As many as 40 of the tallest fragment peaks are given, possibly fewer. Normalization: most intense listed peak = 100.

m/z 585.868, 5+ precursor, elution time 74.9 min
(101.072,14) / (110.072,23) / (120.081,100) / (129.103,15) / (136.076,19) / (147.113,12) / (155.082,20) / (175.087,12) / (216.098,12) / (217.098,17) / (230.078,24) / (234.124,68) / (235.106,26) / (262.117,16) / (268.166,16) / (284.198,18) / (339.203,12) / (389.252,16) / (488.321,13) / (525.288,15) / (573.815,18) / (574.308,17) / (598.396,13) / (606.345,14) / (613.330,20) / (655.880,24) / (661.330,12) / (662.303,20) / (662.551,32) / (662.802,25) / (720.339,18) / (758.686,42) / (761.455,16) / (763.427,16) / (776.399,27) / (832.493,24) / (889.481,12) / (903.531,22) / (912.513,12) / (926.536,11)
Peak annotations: 389.252 y3+, 488.321 y4+, 912.513 y8+, 525.288 y9++, 573.815 y10++, 720.339 y18+++, 758.686 y19+++, 262.117 b2+, 234.124 a2+, 101.072 imm Q, 110.072 imm H, 120.081 imm F
Peptide candidates:
* NFQDFDC[Carbamidomethyl]QEHDIETPHGMVHVTIR	highly likely
Mods: carbamidomethylation on C7 | Intensity explained: 41% | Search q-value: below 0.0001 | Protein: Protein NDRG3 (Ndrg3, Q9QYF9) | Neutral mass: 2924.304 Da | Residues the ladder does not order: N1-F2, Q3-F5, C7-T14, G17-H20, T22-R24

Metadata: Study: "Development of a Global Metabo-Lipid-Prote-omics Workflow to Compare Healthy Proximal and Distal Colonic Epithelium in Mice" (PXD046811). The sample analysed here came from Mus musculus. Conditions of this sample: genotype: wild type; health: healthy. The peptides come from proteins digested with trypsin. MS2 spectra: HCD, acquired on Q Exactive HF-X.